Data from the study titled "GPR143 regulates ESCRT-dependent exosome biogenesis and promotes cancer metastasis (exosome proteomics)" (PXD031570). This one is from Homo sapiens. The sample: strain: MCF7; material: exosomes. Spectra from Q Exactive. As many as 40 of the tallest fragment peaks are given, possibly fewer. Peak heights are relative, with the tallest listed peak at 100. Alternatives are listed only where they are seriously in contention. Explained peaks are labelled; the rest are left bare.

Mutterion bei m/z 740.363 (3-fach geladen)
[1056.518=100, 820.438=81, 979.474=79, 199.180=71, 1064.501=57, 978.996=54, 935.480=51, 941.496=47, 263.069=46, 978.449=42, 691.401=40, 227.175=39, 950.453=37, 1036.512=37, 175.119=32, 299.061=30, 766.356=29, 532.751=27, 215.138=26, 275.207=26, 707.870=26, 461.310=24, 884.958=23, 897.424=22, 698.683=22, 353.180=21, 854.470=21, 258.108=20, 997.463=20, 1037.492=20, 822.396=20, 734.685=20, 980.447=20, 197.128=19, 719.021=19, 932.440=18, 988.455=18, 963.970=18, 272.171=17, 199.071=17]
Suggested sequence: unknown